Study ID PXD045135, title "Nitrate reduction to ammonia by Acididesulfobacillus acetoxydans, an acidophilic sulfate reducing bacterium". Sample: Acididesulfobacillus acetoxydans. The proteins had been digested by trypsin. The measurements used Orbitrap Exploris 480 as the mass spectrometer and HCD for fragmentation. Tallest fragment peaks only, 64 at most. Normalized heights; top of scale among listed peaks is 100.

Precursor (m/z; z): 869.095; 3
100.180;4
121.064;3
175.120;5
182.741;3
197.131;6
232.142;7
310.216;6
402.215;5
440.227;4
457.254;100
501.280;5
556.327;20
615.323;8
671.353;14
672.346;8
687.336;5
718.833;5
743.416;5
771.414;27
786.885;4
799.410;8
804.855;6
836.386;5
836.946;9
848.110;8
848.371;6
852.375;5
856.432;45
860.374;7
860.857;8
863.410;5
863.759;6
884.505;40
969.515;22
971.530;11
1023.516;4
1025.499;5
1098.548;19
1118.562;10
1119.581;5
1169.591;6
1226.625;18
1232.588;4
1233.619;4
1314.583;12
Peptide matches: {"SASRVNGVISM[Oxidation]GGM[Oxidation]GAELGQDVPQGR": "99%"}
Mods: oxidation on M11 and oxidation on M14; Formula: C104H177N35O39S2; Species: Acididesulfobacillus acetoxydans; Measured neutral mass: 2604.263 Da
What each peak is: 175.120 is y1 | 197.131 is internal-VP | 232.142 is y2 | 402.215 is b4 | 440.227 is y4-NH3 | 457.254 is y4 | 501.280 is b5 | 556.327 is y5 | 615.323 is b6 | 671.353 is y6 | 672.346 is b7 | 687.336 is y13 2+ | 718.833 is b15 2+ | 743.416 is a8 | 771.414 is b8 | 799.410 is y7 | 852.375 is y17-H2O 2+ | 856.432 is y8 | 863.410 is precursor-NH3 3+ | 884.505 is b9 | 969.515 is y9 | 971.530 is b10 | 1098.548 is y10 | 1118.562 is b11 | 1169.591 is y11 | 1226.625 is y12 | 1232.588 is b13